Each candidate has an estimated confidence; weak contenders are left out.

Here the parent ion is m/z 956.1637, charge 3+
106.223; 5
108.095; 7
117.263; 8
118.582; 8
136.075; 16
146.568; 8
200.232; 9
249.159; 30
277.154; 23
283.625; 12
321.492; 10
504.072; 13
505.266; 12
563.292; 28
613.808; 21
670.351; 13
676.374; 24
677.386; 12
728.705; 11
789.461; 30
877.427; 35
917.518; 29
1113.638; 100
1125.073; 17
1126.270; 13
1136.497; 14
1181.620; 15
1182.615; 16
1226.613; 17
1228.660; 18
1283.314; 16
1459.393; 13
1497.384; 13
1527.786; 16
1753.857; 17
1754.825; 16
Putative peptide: KYVC(+57.02)HKVQQPATSITPIFLFGGTHH - 0.60; else anything else - 0.40
Measured neutral mass: 2865.469 Da
Explained peaks: 136.075 (immonium Y); 563.292 (y10++); 613.808 (y11++); 670.351 (b11++); 1226.613 (y11+); 1228.660 (b22-NH3++); 1527.786 (b13+)

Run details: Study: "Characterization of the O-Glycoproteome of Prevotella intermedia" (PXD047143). The analysed material came from Prevotella intermedia ATCC 25611 = DSM 20706. Sample conditions: strain: ATCC 25611. enzyme=trypsin. Instrument | Orbitrap Fusion Lumos.